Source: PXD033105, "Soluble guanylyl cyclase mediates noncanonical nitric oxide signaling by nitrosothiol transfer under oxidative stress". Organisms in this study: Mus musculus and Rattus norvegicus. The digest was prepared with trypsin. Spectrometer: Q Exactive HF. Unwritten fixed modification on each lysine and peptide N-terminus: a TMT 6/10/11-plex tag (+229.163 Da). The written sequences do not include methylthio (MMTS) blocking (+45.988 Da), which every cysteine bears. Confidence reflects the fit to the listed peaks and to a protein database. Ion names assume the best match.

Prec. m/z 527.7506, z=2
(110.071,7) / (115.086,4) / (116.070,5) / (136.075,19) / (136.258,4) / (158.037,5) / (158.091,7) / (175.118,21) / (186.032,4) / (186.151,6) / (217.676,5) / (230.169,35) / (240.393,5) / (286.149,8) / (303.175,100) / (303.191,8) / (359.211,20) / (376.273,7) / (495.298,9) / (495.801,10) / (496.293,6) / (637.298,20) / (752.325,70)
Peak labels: 136.075 -> imm. Y | 158.091 -> y1-NH3 | 175.118 -> y1 | 230.169 -> whole tag | 286.149 -> y3-NH3 | 303.175 -> y3 | 359.211 -> b1 | 637.298 -> b3 | 752.325 -> b4
Top hit: EDYDAGR
Assignment confidence: probable
Mass error: -6.0 ppm
Backbone bonds with an ion: 4 of 6
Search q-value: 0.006